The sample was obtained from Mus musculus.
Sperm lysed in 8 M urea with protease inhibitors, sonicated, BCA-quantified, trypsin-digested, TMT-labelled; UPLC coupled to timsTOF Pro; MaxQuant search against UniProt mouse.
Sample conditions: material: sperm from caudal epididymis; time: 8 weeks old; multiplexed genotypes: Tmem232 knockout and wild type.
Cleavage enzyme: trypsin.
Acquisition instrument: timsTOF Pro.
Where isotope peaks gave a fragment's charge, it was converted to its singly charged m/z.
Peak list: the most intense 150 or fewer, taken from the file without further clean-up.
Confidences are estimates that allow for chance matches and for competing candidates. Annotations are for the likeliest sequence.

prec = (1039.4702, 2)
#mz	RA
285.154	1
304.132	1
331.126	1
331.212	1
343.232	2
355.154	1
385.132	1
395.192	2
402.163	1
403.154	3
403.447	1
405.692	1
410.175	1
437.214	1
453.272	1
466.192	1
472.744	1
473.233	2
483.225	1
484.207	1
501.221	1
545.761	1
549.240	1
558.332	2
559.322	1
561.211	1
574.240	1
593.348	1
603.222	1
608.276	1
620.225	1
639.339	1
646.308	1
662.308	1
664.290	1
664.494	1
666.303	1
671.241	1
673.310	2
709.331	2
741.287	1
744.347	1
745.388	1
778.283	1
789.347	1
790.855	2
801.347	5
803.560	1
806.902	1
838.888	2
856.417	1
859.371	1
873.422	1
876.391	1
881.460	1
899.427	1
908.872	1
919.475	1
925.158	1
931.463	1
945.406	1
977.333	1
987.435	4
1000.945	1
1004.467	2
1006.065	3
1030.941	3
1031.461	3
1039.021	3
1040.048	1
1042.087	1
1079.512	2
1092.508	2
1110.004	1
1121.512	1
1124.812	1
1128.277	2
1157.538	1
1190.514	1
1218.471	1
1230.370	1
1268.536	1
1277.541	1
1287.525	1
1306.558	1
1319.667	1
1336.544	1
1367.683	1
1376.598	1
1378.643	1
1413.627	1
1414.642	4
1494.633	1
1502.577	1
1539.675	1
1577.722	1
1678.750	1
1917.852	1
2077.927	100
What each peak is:
m/z 343.232: y3 +PVK
m/z 558.332: y5 +SQ
m/z 873.422: y8 +EGE
m/z 1004.467: y9 +M
m/z 1414.642: y12 +HWS
m/z 1577.722: y13 +Y
m/z 789.347: y13(2+)
m/z 838.888: y14(2+) +V
m/z 331.126: b3 +TDN
m/z 402.163: b4 +A
m/z 501.221: b5 +V
m/z 664.290: b6 +Y
m/z 801.347: b7 +H
m/z 987.435: b8 +W
m/z 856.417: y8-NH3
m/z 385.132: b4-NH3
m/z 483.225: b5-H2O
m/z 484.207: b5-NH3
m/z 1502.577: b13-H2O
m/z 473.233: a5
m/z 1030.941: precursor-NH3(2+)
m/z 2077.927: precursor
Ranking:
- TDNAVYHWSMEGESQPVK - fairly high, 90%
Calculated mass: 2076.9211 Da; Explained intensity: 64%; Backbone bonds with an ion: 10 of 17; Measured neutral mass: 2076.926 Da; Specificity: one end was not made by the enzyme